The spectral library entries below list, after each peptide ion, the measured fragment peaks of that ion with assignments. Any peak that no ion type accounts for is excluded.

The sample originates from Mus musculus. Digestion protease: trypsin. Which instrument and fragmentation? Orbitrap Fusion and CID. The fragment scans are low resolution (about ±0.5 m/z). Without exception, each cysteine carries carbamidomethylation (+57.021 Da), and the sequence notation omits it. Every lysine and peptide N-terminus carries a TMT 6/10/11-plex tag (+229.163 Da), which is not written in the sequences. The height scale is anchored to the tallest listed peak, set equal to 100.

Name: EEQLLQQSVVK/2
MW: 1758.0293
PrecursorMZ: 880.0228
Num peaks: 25
359.3 18 b1
376.5 59 y1
475.5 40 y2
488.4 40 b2
574.5 23 y3
588.5 10 a3
616.5 36 b3
661.6 62 y4
729.5 80 b4
771.6 21 y5-H2O
789.6 50 y5
842.6 100 b5
899.7 15 y6-H2O
917.7 57 y6
970.7 82 b6
1030.8 62 y7
1098.7 58 b7
1143.8 28 y8
1185.8 30 b8
1254.8 16 y9-NH3
1271.9 55 y9
1284.7 14 b9
1383.9 84 b10
1384.9 9 b10 isotope
1401.0 41 y10
Certainty: high

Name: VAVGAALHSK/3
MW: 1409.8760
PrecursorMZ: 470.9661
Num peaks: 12
300.8 34 y3^2
376.4 32 y1
400.5 4 b2
447.8 8 y7-H2O^2
463.5 61 y2
465.1 100 prec-H2O^3
518.5 20 b9^2
556.6 4 b4
600.5 32 y3
627.6 18 b5
698.6 33 b6
811.8 43 b7
Certainty: high

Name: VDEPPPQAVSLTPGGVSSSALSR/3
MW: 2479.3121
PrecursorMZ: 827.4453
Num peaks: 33
509.6 8 y11^2
532.5 33 b8^2
573.3 7 b3
582.1 25 b9^2
616.6 34 y13^2
620.5 2 y6
625.5 12 b10^2
670.5 2 b4
672.9 23 b11-H2O^2
682.1 4 b11^2
707.5 5 y7
723.6 9 b12-H2O^2
732.7 100 b12^2
863.6 4 y9
920.6 5 y10
921.8 3 y10 isotope
931.2 3 b17^2
992.7 2 b7
1017.6 65 y11
1018.6 31 y11 isotope
1044.8 2 b20-H2O^2
1063.8 3 b8
1118.7 24 y12
1119.7 16 y12 isotope
1162.8 7 b9
1163.8 3 b9 isotope
1300.8 3 y14-H2O
1301.9 2 y14-H2O isotope
1318.9 2 y14
1362.9 5 b11
1363.9 2 b11 isotope
1464.0 5 b12
1464.9 3 b12 isotope
Certainty: high